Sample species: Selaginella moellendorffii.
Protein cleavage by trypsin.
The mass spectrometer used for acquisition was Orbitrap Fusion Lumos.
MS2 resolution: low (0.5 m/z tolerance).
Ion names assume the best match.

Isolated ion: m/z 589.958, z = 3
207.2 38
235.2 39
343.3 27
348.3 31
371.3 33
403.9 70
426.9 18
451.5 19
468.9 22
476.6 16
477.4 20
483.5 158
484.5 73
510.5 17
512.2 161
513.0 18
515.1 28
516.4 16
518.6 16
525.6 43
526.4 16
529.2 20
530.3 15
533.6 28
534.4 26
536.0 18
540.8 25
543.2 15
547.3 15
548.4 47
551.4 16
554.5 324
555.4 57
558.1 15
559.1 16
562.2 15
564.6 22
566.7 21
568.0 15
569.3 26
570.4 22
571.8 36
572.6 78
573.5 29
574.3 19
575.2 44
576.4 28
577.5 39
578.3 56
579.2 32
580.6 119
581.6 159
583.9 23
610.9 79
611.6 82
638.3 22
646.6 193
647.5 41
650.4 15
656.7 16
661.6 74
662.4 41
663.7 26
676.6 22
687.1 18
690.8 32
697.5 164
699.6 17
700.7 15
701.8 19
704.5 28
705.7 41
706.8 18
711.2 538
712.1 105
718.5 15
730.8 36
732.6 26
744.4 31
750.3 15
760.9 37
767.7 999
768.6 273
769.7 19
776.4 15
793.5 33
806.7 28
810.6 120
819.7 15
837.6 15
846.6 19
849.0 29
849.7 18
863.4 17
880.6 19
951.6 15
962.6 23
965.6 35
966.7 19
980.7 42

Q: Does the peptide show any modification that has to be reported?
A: No, none.

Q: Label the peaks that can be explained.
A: 767.7 is y13++, 711.2 is y12++, 554.5 is y9++, 646.6 is y11++, 512.2 is y13+++, 610.9 is y10++, 548.4 is b5, 235.2 is b2, 348.3 is b3, 849.0 is y14++, 962.6 is b9

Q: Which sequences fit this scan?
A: AYIEALGEDPDQYRK, 99%